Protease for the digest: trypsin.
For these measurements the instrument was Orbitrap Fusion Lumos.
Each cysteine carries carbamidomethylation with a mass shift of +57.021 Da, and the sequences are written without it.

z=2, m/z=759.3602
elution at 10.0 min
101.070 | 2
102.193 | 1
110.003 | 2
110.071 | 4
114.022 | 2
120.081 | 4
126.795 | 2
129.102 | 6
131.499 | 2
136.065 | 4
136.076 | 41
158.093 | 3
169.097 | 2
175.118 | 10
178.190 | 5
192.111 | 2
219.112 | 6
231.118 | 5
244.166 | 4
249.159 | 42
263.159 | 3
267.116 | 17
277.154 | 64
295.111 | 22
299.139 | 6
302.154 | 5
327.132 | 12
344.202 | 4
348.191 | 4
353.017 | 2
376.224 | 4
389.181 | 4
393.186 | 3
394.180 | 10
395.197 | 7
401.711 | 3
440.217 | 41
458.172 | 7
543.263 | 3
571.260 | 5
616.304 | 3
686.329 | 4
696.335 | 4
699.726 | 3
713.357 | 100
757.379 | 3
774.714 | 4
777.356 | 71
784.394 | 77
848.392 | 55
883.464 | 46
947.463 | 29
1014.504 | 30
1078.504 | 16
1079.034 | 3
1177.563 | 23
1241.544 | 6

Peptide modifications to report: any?
Yes, it bears oxidation on M12.

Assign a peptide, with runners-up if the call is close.
LYYMVAPSAEAM(+15.99)R 0.99

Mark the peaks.
136.076	imm. Y
158.093	y1-NH3
169.097	internal AP
175.118	y1
231.118	internal MV
249.159	a2
267.116	internal YM-CO
277.154	b2
295.111	internal YM
299.139	internal YY-CO
302.154	internal MVA
327.132	internal YY
389.181	y7²⁺
393.186	y3
394.180	internal YMV
440.217	b3
458.172	internal YYM
543.263	a4
571.260	b4
616.304	y6-CH4SO
713.357	y7-CH4SO
777.356	y7
784.394	y8-CH4SO
848.392	y8
883.464	y9-CH4SO
947.463	y9
1014.504	y10-CH4SO
1078.504	y10
1177.563	y11-CH4SO

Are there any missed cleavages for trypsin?
No missed cleavages.

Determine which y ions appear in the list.
y1, y3, y7, y8, y9 and y10.

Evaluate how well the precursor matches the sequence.
m/z (calc) = 759.3600; error = +0.3 ppm.